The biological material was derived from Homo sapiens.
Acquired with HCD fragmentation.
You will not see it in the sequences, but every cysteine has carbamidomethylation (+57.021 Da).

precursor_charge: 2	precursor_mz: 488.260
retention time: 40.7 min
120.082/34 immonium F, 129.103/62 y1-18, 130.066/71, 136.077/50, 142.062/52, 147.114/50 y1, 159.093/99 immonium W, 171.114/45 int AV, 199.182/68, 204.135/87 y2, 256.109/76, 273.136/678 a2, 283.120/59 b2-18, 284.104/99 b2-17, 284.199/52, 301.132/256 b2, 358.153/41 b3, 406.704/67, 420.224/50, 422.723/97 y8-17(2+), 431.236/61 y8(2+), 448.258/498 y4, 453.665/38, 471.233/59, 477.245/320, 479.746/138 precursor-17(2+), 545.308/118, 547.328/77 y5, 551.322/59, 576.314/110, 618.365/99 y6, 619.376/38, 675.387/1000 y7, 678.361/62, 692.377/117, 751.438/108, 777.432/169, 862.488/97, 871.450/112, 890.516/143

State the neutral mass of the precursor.
Computed: 974.505 Da. Method: (m/z − 1.00728) × 2.

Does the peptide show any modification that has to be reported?
No.

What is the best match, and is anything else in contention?
NWGAVPFGK (confidence 0.99)

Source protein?
tRNA (adenine(58)-N(1))-methyltransferase, mitochondrial (TRMT61B, Q9BVS5), residues 183 to 191.

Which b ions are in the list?
b2 and b3.

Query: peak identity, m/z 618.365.
m/z 618.365 represents y6, namely the last 6 residues (AVPFGK), charge 1+.

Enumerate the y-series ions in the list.
y1, y2, y4, y5, y6, y7 and y8.